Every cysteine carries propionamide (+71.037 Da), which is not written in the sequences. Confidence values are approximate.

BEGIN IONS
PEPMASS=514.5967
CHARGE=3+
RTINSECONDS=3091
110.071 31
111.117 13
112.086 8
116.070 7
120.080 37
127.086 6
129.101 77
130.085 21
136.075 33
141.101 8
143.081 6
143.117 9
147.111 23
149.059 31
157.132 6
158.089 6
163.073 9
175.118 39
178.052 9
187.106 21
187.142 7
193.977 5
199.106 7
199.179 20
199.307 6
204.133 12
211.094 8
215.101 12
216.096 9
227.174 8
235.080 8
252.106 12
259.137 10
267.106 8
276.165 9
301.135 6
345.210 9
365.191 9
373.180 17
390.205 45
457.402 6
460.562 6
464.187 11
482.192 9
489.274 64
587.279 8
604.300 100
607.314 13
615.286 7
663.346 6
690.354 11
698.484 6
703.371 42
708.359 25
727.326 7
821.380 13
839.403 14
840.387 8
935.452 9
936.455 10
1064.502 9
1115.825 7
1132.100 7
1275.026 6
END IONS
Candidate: ILNHETMVDVNTR
Probability: 0.99
Modified residues: none | Precursor error: +1.0 ppm | Explained intensity: 57% | Bond coverage: 10 of 12 | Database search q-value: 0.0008 | Measured neutral mass: 1540.768 Da
Assignments: 604.300 y5, 489.274 y4, 390.205 y3, 703.371 y6, 175.118 y1, 110.071 imm(H), 708.359 b6, 187.106 int. VD-CO, 199.179 a2, 373.180 y3-NH3, 839.403 b7, 607.314 b5, 821.380 b7-H2O, 215.101 int. VD, 252.106 int. NH, 690.354 b6-H2O, 259.137 y2-NH3, 936.455 y8 isotope, 216.096 int. NT, 482.192 int. NHET, 1064.502 y9, 935.452 y8, 365.191 int. LNH, 276.165 y2, 267.106 int. HE, 587.279 y5-NH3, 112.086 imm(R-NH3), 227.174 b2, 158.089 y1-NH3

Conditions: Taxonomy: Acyrthosiphon pisum. The sample: strain: LL01; material: hemolymph; extract: hemolymph supernatant, 2D gel spot, trypsin digest; fraction: 2D gel spot 7. Proteins were cut into peptides with trypsin. The mass spectrometer used for acquisition was Q Exactive.